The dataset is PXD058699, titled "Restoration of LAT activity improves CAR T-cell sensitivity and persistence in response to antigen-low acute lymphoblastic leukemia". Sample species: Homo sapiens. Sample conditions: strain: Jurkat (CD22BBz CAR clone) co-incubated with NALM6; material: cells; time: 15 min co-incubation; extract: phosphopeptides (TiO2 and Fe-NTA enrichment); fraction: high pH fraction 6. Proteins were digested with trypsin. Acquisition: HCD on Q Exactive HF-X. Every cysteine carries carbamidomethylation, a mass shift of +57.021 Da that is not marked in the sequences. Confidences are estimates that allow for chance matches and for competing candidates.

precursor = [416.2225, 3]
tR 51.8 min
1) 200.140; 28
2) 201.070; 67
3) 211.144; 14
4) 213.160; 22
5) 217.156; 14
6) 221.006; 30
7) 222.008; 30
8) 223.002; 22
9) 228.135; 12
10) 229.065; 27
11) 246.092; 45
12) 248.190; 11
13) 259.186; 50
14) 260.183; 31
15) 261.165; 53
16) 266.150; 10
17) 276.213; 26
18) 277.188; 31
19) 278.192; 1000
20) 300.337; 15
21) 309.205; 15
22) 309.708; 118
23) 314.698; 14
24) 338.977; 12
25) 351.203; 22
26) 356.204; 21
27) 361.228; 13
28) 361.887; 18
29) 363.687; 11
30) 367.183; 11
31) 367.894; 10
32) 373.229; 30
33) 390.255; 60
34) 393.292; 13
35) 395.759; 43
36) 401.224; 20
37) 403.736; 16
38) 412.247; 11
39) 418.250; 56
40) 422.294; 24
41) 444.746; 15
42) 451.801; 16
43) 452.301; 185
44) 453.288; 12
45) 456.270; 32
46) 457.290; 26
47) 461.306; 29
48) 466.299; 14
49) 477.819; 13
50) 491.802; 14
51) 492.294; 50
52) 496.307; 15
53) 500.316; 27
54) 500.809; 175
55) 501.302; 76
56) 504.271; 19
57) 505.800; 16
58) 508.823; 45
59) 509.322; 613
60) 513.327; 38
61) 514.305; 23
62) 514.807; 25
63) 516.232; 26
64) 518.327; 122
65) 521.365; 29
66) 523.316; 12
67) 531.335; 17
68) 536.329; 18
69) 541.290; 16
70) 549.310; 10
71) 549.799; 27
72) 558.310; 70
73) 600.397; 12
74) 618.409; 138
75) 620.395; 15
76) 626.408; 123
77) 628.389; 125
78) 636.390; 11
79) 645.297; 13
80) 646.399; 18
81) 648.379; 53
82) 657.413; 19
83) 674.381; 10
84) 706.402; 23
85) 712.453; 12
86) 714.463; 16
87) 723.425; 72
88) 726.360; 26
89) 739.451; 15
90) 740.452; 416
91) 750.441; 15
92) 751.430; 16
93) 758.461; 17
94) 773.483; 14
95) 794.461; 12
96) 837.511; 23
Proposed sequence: MNLR(+6)PLGT(ph)PR(+6)
Match probability: 99%
Close rivals: none in contention
Modifications: a heavy SILAC label on R4, phosphorylation on T8 and a heavy SILAC label on R10
Molecular formula: C37[13C]12H88N17O16PS
Error: +0.1 ppm
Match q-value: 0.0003
Precursor neutral mass: 1245.646 Da
Residues whose order the peaks leave open: P5-L6, G7-T8, P9-R10
Interpreted peaks: int. NL-28 200.14, int. PL 211.14, int. NL 228.14, b2-17 229.07, b2 246.09, y2-18 260.18, y2-17 261.17, int. LR(+6) 276.21, y2 278.19, y6-98^2+ 314.70, y3-98 361.23, y6^2+ 363.69, int. NLR(+6) 390.26, y7-98^2+ 395.76, y4-98 418.25, y7^2+ 444.75, y8-98^2+ 452.30, b4-17 504.27, y9-98^2+ 509.32, y4 516.23, y5-98 531.34, y9-18^2+ 549.31, y9-17^2+ 549.80, y9^2+ 558.31, y6-98 628.39, y6 726.36